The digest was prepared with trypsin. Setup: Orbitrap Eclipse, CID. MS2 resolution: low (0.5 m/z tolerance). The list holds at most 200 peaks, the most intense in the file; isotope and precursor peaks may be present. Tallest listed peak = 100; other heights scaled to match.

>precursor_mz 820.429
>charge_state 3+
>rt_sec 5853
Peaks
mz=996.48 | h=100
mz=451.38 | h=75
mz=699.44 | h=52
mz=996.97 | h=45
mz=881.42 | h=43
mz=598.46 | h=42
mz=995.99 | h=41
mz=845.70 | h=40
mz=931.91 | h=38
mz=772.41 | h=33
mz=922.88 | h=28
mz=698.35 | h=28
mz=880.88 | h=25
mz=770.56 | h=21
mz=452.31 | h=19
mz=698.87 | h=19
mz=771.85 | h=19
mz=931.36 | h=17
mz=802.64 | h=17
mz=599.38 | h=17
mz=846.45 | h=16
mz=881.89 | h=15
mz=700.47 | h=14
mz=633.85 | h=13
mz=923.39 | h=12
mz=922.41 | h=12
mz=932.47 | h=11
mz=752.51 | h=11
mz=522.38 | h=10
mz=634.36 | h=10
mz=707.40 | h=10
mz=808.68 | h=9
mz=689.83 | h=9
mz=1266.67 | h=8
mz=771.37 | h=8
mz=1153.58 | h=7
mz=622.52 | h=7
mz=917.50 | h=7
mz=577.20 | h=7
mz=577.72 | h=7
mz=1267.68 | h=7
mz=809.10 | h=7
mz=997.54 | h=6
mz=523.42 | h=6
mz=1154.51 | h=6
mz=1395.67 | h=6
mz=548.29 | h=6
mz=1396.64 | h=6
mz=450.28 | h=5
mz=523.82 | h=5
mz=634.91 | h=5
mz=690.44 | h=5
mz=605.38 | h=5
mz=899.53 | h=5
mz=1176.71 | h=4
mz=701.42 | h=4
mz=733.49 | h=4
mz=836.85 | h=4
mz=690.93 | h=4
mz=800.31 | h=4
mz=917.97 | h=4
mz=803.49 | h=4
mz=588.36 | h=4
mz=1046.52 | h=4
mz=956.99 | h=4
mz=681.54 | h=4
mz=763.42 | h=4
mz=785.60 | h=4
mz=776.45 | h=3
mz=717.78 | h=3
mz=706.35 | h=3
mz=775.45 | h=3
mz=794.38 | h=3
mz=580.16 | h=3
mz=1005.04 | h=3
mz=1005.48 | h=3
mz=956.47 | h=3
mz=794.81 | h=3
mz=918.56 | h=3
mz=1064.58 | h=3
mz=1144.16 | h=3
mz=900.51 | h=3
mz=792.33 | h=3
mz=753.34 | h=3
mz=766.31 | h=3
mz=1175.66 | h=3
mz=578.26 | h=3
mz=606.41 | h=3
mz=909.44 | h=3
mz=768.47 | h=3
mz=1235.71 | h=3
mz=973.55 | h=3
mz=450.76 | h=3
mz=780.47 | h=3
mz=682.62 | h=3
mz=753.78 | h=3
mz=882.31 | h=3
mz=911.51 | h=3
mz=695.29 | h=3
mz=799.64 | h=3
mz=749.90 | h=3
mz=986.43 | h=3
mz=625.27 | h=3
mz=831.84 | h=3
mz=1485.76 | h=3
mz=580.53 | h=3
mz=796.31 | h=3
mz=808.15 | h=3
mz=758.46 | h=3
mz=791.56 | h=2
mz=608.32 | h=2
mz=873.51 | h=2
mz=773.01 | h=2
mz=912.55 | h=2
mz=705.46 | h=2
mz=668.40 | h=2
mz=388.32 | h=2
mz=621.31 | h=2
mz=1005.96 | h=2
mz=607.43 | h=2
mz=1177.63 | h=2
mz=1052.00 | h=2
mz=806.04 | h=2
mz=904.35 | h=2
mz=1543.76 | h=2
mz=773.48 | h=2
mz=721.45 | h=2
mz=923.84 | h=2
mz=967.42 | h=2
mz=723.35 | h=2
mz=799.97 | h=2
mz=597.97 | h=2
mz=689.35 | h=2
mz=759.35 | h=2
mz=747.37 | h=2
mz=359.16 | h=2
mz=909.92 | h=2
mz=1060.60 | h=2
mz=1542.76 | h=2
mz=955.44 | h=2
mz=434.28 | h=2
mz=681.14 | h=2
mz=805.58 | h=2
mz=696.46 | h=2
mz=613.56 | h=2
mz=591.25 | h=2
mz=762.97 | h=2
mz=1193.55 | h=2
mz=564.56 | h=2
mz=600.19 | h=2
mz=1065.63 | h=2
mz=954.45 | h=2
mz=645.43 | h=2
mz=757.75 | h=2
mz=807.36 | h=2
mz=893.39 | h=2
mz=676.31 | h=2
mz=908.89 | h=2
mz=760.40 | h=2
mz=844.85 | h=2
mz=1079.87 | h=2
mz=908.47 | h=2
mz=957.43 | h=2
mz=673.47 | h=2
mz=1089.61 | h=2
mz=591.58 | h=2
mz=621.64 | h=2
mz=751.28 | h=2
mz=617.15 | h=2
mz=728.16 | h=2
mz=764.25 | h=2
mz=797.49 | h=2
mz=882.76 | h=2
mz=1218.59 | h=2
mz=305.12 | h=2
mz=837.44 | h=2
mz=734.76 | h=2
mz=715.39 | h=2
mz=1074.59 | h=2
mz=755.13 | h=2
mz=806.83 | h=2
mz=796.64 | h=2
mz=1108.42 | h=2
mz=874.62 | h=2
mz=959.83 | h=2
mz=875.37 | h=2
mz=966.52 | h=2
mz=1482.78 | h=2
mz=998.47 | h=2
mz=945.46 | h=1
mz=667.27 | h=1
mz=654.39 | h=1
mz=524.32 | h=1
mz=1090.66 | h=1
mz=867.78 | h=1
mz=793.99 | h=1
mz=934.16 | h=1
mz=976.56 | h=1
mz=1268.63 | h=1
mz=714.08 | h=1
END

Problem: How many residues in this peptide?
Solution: Residue count: 15.

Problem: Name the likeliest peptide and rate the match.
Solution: (tmtpro)-ENFTDNQIEFFATFK(tmtpro)
Match confidence: 0.99

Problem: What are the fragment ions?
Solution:
  451.38 y1
  452.31 y1 isotope
  548.29 b2
  598.46 y2
  599.38 y2 isotope
  633.85 b8++
  689.83 b9-H2O++ or b9-NH3++
  698.35 b9++
  699.44 y3
  700.47 y3 isotope
  752.51 y4-H2O
  753.34 y4-H2O isotope
  770.56 y4
  771.37 y4 isotope
  771.85 b10++
  845.70 b11++
  881.42 b12++
  911.51 b5
  917.50 y5
  922.41 b13-H2O++
  931.91 b13++
  995.99 b14-H2O++
  1064.58 y6
  1065.63 y6 isotope
  1153.58 b7
  1154.51 b7 isotope
  1266.67 b8
  1267.68 b8 isotope
  1395.67 b9
  1396.64 b9 isotope

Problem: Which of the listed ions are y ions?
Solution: y1, y2, y3, y4, y5 and y6.

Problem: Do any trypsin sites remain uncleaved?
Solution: No, none.

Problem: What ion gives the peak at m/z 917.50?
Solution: Identity of m/z 917.50: y5 - the last 5 residues (FATFK), charge 1+.